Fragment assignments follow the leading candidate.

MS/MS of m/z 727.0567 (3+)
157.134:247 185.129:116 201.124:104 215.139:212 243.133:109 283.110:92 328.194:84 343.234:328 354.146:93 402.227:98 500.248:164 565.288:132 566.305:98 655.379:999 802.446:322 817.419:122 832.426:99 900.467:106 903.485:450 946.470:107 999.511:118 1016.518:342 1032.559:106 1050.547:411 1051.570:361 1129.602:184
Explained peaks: 343.234 (y3 +PVK), 655.379 (y6 +PNT), 328.194 (y6++), 802.446 (y7 +F), 185.129 (b2 +AL), 1016.518 (b10), 1129.602 (b11 +L), 1032.559 (y9-H2O), 500.248 (b5-NH3), 157.134 (a2)
Peptide matches:
#1 ALQGFKEGNALFTFPNTPVK (90%)
Mods: none
Molecular formula: C102H155N25O28
Monoisotopic mass: 2178.1473 Da
Error: +0.4 ppm
Matched intensity: 52%
Bonds covered: 6 of 19
From protein: Sulfide:quinone oxidoreductase, mitochondrial (Sqor, Q9R112)
Position in protein: 181-200
Taxon: Mus musculus
Order not fixed by the main ion series: A1-L2, Q3-A10, F12-T13, P15-T17, P18-K20

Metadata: Species of origin: Mus musculus. Enzyme: trypsin. Instrument: Orbitrap Exploris 480, HCD.